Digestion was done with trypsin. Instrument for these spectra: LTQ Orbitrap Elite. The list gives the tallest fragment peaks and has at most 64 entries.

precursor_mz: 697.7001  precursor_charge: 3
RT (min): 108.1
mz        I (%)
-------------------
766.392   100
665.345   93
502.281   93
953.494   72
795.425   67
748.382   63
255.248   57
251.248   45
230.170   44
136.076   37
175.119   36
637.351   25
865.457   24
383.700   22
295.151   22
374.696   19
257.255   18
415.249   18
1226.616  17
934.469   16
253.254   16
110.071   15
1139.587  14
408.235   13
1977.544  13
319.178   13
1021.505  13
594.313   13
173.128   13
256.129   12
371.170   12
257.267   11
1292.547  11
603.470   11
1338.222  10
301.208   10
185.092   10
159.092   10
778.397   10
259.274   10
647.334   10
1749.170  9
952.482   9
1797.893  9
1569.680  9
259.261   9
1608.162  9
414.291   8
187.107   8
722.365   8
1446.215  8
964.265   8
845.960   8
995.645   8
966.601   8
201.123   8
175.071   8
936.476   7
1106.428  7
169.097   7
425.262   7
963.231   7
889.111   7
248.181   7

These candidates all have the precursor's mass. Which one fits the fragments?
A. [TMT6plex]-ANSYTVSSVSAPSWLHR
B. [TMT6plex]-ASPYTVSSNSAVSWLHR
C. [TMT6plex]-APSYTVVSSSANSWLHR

Option: A; peptide: [TMT6plex]-ANSYTVSSVSAPSWLHR.

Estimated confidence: 99%
Labelled peaks: y1 = 175.119 | y3 = 425.262 | y6 = 795.425 | y8 = 953.494 | y10 = 1139.587 | y11 = 1226.616 | b1 = 301.208 | b2 = 415.249 | b3 = 502.281 | b4 = 665.345 | b5 = 766.392 | b6 = 865.457 | y2-NH3 = 295.151 | y3-NH3 = 408.235 | y4-NH3 = 594.313 | y6-NH3 = 778.397 | b4-H2O = 647.334 | b5-H2O = 748.382 | b8-H2O = 1021.505 | a4 = 637.351 | int AP = 169.097 | int TV-CO = 173.128 | int SS = 175.071 | int PS = 185.092 | int VS = 187.107 | int TV = 201.123 | int SAP = 256.129 | int PSW = 371.170 | immonium H = 110.071 | immonium Y = 136.076 | immonium W = 159.092 | whole tag = 230.170